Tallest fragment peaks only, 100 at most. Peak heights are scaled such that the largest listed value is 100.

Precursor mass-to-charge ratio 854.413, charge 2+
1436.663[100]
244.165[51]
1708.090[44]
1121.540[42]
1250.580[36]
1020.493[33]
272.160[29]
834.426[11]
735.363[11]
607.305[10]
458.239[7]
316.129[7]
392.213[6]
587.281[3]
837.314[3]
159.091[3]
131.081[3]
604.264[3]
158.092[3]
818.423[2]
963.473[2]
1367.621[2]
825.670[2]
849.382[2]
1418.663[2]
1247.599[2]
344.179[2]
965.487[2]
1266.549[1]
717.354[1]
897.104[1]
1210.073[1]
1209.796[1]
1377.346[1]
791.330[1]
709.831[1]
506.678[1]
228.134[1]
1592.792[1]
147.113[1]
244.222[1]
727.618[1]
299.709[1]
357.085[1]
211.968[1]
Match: (+57.02)-TLWETGEVQSQSASK
Probability: 45%
Observed mass: 1706.811 Da
Annotation: a1 = 131.08 | y1 = 147.11 | immonium W = 159.09 | internal VQ = 228.13 | a2 = 244.17 | b2 = 272.16 | internal WE = 316.13 | y4 = 392.21 | b3 = 458.24 | b4 = 587.28 | y6 = 607.31 | y13-H2O^2 = 709.83 | y7-H2O = 717.35 | y7 = 735.36 | y8 = 834.43 | y9 = 963.47 | y10 = 1020.49 | y11 = 1121.54 | y12 = 1250.58 | y13-H2O = 1418.66 | y13 = 1436.66

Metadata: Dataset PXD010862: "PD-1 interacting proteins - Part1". Sample species: Mus musculus. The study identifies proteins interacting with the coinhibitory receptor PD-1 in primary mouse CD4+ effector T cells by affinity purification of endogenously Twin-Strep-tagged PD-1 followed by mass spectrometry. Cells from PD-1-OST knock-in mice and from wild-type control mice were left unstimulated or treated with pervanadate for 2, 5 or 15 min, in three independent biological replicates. Experimental condition: material: CD4+ effector T cells; extract: Strep-Tactin affinity purification of PD-1 complexes. Digestion enzyme: trypsin. Analysis was carried out on Orbitrap Fusion Lumos. The software merged each recognised isotope cluster into one peak at charge 1.